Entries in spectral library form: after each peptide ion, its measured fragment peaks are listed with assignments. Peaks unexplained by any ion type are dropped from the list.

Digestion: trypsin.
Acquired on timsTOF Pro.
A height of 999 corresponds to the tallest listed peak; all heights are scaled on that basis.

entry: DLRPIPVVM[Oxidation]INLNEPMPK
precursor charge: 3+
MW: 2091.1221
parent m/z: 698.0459
m/z:244.16, int:36, ion:y2
m/z:346.71, int:63, ion:b6²⁺
m/z:375.17, int:33, ion:internal-M[Oxidation]IN
m/z:375.21, int:52, ion:y3
m/z:471.22, int:58, ion:internal-NLNE
m/z:472.26, int:289, ion:y4
m/z:519.30, int:54, ion:b9²⁺
m/z:583.30, int:98, ion:y5-H2O
m/z:595.35, int:611, ion:b5
m/z:715.34, int:210, ion:y6
m/z:763.48, int:128, ion:a7
m/z:791.47, int:999, ion:b7
m/z:828.43, int:349, ion:y7
m/z:862.55, int:79, ion:a8
m/z:890.55, int:547, ion:b8
m/z:925.44, int:111, ion:y8-NH3
m/z:942.47, int:400, ion:y8
m/z:1037.58, int:91, ion:b9
m/z:1055.55, int:202, ion:y9
m/z:1301.66, int:35, ion:y11
$$$$
Estimated probability: 0.99

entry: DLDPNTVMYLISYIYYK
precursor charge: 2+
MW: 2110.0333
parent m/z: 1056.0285
m/z:473.24, int:112, ion:y3
m/z:543.26, int:55, ion:internal-PNTVM
m/z:586.32, int:173, ion:y4
m/z:638.27, int:43, ion:b6-H2O
m/z:656.29, int:271, ion:b6
m/z:706.33, int:45, ion:internal-PNTVMY
m/z:737.34, int:218, ion:b7-H2O
m/z:755.36, int:297, ion:b7
m/z:836.42, int:185, ion:y6
m/z:875.94, int:84, ion:y14-NH3²⁺
m/z:886.40, int:161, ion:b8
m/z:949.50, int:159, ion:y7
m/z:1062.58, int:61, ion:y8
m/z:1162.54, int:99, ion:b10
m/z:1356.69, int:268, ion:y10
m/z:1767.90, int:999, ion:y14
m/z:1882.93, int:277, ion:y15
m/z:2111.04, int:727, ion:p
$$$$
Estimated probability: 0.99